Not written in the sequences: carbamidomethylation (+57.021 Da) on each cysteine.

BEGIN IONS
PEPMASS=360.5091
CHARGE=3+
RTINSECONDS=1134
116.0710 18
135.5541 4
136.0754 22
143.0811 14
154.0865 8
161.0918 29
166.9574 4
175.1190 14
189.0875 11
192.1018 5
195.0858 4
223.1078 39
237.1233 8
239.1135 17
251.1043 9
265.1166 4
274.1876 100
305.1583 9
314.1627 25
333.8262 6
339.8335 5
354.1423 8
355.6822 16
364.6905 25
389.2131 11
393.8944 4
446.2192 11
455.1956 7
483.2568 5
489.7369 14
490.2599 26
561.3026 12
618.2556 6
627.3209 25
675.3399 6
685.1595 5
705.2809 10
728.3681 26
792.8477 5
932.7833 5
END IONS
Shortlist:
  TSYTHTDVR, 99%
Formula: C45H70N14O17; Theoretical neutral mass: 1078.5043 Da; Matched intensity: 77%; Backbone bonds with an ion: 8 of 8; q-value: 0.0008; Measured neutral mass: 1078.505 Da; Order not shown by the fragments: none
Peak labels:
  175.1190 y1
  274.1876 y2
  389.2131 y3
  490.2599 y4
  627.3209 y5
  314.1627 y5^2
  728.3681 y6
  364.6905 y6^2
  446.2192 y7^2
  489.7369 y8^2
  189.0875 b2
  237.1233 y4-17^2
  305.1583 y5-18^2
  355.6822 y6-18^2
  161.0918 a2
  223.1078 int SY-28
  239.1135 int TH
  251.1043 int SY
  265.1166 int YT
  354.1423 int HTD
  136.0754 imm. Y

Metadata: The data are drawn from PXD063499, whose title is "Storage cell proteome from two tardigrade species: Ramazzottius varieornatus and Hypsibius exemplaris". Species listed for the study: Ramazzottius varieornatus and Hypsibius exemplaris. Conditions of this sample: material: storage cells; treatment: starved 48 h. Digestion of the proteins employed trypsin. Note that the data were acquired on Orbitrap Exploris 480 with HCD fragmentation.